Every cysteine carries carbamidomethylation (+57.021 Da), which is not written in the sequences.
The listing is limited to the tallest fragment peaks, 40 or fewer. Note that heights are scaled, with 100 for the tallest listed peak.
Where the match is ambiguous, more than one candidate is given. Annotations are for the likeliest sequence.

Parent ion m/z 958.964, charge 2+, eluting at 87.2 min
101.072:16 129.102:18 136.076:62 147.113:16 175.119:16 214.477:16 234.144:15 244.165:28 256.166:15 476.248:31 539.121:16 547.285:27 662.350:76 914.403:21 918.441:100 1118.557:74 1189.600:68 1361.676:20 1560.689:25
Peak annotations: 101.07 is imm Q, 129.10 is y1-18, 136.08 is imm Y, 147.11 is y1, 234.14 is y2, 476.25 is y5, 547.29 is y6, 918.44 is y9, 1118.56 is y11, 1189.60 is y12, 1361.68 is y14
Assignment: GFYSTTAASIGWQAGGQSK 90%
Mods: none
Formula: C85H125N23O28
Calculated mass: 1915.9064 Da
Precursor neutral mass: 1915.913 Da

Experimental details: Protease for the digest: trypsin. The experiment used Q Exactive HF as its mass spectrometer.